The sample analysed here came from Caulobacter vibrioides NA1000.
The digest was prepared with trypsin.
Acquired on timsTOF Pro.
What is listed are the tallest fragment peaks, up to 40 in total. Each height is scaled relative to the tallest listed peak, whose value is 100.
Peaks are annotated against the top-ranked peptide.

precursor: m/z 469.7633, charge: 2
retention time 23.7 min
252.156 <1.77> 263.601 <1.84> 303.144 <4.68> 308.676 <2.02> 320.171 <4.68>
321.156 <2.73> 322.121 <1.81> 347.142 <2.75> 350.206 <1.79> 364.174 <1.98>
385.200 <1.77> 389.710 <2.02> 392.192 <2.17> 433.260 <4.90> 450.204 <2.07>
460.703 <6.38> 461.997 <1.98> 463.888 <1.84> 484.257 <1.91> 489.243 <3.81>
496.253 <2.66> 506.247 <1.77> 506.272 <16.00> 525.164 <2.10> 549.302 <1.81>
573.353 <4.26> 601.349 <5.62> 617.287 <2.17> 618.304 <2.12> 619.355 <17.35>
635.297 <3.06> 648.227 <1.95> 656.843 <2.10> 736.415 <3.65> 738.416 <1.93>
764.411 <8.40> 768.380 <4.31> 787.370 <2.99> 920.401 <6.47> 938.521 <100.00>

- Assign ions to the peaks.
  b2-NH3 (303.14); b2 (320.17); y2-NH3 (321.16); y3-NH3 (392.19); b3 (433.26); y4-NH3 (489.24); y4 (506.27); a5 (573.35); b5 (601.35); y5 (619.36); a6 (736.42); b6 (764.41); parent (938.52)

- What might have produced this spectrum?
  YRLPAYR - 0.99

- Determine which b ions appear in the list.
  b2, b3, b5 and b6.

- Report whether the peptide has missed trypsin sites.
  The number of missed sites is 1: after R2.